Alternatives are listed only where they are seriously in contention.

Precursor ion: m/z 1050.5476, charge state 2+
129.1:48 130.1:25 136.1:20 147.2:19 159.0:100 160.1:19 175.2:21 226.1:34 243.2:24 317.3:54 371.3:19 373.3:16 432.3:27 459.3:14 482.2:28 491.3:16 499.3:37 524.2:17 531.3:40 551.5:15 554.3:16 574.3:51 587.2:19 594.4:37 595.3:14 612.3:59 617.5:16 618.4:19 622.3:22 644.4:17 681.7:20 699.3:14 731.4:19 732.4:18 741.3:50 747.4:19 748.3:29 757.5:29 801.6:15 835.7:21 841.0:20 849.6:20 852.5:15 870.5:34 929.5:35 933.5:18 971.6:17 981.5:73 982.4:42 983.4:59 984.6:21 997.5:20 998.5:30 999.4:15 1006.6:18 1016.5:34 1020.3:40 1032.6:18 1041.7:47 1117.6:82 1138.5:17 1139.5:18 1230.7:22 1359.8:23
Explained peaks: 129.1 (y1-H2O), 147.2 (y1), 243.2 (y2-NH3), 317.3 (y3), 432.3 (y4), 482.2 (b4-NH3), 499.3 (b4), 531.3 (y5), 594.4 (b5-H2O), 612.3 (b5), 644.4 (y6), 741.3 (b6), 757.5 (y7), 801.6 (y15++), 852.5 (b7-H2O), 870.5 (b7), 929.5 (y9), 983.4 (b8), 984.6 (b8 M+1), 1016.5 (y10), 1041.7 (prec-H2O++), 1117.6 (y11), 1230.7 (y12), 1359.8 (y13)
Peptide: C(cam)IN(-nh3)KLEEITSGDLIVDGLK
Confidence in the match: more likely than not, 75%
Neutral mass: 2099.081 Da

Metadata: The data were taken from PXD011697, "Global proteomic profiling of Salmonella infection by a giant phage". Sample from Salmonella phage SPN3US. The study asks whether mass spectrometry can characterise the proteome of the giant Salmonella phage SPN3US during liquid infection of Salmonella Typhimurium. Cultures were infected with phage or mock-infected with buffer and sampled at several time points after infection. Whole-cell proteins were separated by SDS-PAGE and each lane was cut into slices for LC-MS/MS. Sample conditions: material: cells; medium: M9CA medium with glucose. Cleaved with trypsin. Spectra from Orbitrap Fusion Lumos. Fragment tolerance: 0.5 m/z.